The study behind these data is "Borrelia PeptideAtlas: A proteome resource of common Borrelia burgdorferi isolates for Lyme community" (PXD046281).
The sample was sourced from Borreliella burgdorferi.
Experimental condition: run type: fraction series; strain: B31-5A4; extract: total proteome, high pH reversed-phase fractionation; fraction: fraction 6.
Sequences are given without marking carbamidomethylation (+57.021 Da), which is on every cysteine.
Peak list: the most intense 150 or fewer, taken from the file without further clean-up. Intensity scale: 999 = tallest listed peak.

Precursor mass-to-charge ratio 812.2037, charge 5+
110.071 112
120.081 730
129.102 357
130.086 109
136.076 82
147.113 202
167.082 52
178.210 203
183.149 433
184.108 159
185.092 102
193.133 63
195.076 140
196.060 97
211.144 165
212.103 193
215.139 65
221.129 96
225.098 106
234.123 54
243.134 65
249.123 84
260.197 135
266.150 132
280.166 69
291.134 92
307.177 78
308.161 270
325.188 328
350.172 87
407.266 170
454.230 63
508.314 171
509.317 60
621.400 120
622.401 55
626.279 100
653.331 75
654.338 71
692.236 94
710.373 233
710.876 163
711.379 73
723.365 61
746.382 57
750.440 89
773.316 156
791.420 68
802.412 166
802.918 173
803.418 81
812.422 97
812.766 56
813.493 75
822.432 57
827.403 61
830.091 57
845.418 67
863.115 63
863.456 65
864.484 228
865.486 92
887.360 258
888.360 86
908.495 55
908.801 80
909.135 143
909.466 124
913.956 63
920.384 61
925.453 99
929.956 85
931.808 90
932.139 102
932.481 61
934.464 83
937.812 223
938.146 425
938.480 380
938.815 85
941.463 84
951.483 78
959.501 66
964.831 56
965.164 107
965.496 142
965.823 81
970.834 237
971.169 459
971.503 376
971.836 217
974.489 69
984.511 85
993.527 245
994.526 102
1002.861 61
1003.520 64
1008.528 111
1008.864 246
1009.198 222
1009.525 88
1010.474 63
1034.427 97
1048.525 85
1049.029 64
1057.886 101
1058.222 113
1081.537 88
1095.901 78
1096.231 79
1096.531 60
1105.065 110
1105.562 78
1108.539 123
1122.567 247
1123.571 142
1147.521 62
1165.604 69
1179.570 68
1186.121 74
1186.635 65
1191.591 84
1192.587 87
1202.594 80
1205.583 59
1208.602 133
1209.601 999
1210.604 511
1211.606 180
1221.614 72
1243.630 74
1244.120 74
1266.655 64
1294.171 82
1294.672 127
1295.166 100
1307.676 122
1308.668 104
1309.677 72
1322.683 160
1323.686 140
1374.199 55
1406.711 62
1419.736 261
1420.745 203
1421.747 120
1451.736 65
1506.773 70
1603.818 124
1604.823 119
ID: NPIEDGM(+15.99)NFIVSHTDSPRLDAKPSPISEENELTFIK, probability 0.99
Mods: oxidation on M7 | Error: +0.9 ppm | Matched intensity: 73% | Measured neutral mass: 4055.982 Da | Residues whose order the peaks leave open: N1-P2, D5-G6, T14-D15, S16-L19, D20-K22
Annotated peaks: 110.07 (Imm-H); 120.08 (Imm-F); 129.10 (y1-H2O); 130.09 (y1-NH3); 147.11 (y1); 167.08 (int SP-H2O); 183.15 (int PI-CO); 184.11 (a2); 185.09 (int SP); 195.08 (b2-NH3); 211.14 (int PI); 212.10 (b2); 215.14 (int LT); 221.13 (int TF-CO); 225.10 (int SH); 243.13 (int IE); 249.12 (int TF); 260.20 (y2); 307.18 (b3-H2O); 308.16 (b3-NH3); 325.19 (b3); 407.27 (y3); 454.23 (b4); 508.31 (y4); 509.32 (y4 isotope); 621.40 (y5); 622.40 (y5 isotope); 626.28 (b6); 653.33 (y11-NH3++); 710.37 (y12++); 710.88 (y12++ isotope); 711.38 (y12++ 2nd isotope); 750.44 (y6); 773.32 (b7); 802.41 (y14++); 802.92 (y14++ isotope); 803.42 (y14++ 2nd isotope); 863.12 (y23+++); 863.46 (y23+++ isotope); 864.48 (y7); 865.49 (y7 isotope); 887.36 (b8); 888.36 (b8 isotope); 908.80 (y24+++); 909.14 (y24+++ isotope); 909.47 (y24+++ 2nd isotope); 937.81 (y25+++); 938.15 (y25+++ isotope); 938.48 (y25+++ 2nd isotope); 938.82 (y25+++ 3rd isotope); 959.50 (y17++); 970.83 (y26+++); 971.17 (y26+++ isotope); 971.50 (y26+++ 2nd isotope); 971.84 (y26+++ 3rd isotope); 993.53 (y8); 994.53 (y8 isotope); 1008.53 (y27+++); 1008.86 (y27+++ isotope); 1009.20 (y27+++ 2nd isotope); 1009.53 (y27+++ 3rd isotope); 1034.43 (b9); 1122.57 (y9); 1123.57 (y9 isotope); 1186.12 (y21++); 1186.64 (y21++ isotope); 1191.59 (y10-H2O); 1192.59 (y10-H2O isotope); 1209.60 (y10); 1210.60 (y10 isotope); 1211.61 (y10 2nd isotope); 1294.17 (y23++); 1294.67 (y23++ isotope); 1295.17 (y23++ 2nd isotope); 1322.68 (y11); 1323.69 (y11 isotope); 1419.74 (y12); 1420.75 (y12 isotope); 1421.75 (y12 2nd isotope); 1506.77 (y13); 1603.82 (y14); 1604.82 (y14 isotope)